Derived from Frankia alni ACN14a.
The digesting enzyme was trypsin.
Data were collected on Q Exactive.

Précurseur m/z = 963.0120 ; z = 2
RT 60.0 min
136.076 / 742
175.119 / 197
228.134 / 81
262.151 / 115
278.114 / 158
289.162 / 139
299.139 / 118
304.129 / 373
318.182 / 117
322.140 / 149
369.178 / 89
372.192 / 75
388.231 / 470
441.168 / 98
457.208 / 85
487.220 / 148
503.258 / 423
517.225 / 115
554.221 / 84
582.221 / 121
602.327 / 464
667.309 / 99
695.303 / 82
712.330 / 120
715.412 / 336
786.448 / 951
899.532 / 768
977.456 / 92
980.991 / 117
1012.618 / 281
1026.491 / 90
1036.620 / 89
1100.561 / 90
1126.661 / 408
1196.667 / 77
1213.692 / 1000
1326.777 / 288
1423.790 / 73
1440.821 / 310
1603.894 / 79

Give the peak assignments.
175.12 y1 | 289.16 y2 | 388.23 y3 | 503.26 y4 | 602.33 y5 | 715.41 y6 | 786.45 y7 | 899.53 y8 | 1012.62 y9 | 1126.66 y10 | 1213.69 y11 | 1326.78 y12 | 1440.82 y13 | 1603.89 y14 | 322.14 b3 | 712.33 b6 | 1026.49 b9 | 1196.67 y11-NH3 | 1423.79 y13-NH3 | 304.13 b3-H2O | 582.22 b5-NH3 | 695.30 b6-NH3 | 228.13 int NL | 278.11 int YN | 136.08 Imm-Y

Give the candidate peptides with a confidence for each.
ASYYNLSNLIAIVDVNR
Probability: 99%